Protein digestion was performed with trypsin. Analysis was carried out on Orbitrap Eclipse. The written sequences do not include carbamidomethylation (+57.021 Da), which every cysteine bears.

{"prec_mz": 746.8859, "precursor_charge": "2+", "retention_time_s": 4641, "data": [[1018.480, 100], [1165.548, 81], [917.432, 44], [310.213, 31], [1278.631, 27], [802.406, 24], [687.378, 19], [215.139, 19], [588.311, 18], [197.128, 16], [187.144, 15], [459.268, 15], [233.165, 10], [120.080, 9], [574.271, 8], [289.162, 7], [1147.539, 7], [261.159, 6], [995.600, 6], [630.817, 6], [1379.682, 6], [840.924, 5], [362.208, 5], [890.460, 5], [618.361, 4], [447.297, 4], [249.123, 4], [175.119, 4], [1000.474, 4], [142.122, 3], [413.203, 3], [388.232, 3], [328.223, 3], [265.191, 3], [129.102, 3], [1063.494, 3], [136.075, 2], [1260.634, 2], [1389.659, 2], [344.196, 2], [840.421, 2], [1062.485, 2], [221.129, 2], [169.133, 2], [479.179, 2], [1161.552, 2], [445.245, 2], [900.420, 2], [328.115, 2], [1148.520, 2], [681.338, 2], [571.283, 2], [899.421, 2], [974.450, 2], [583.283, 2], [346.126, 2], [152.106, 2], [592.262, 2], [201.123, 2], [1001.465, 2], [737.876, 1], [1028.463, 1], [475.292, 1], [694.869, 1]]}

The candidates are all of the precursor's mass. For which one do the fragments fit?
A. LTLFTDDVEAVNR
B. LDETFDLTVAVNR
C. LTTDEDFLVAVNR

A

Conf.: almost certain, 99%
Assigned peaks:
ion	m/z
y9	1018.480
y10	1165.548
y8	917.432
b3-18	310.213
y11	1278.631
y7	802.406
y6	687.378
b2	215.139
y5	588.311
b2-18	197.128
a2	187.144
y4	459.268
internal LF-28	233.165
imm. F	120.080
y10-18^2	574.271
y2	289.162
y10-18	1147.539
internal LF	261.159
y11-18^2	630.817
y12	1379.682
internal TLF	362.208
a4	447.297
internal FT	249.123
y1	175.119
y9-18	1000.474
y3	388.232
b3	328.223
y11-18	1260.634
y6^2	344.196
internal FT-28	221.129
internal FTDD	479.179
y8-18 isotope	900.420
y10-17	1148.520
y12-18^2	681.338
y5-17	571.283
y8-18	899.421
y10^2	583.283
precursor-18^2	737.876
b4	475.292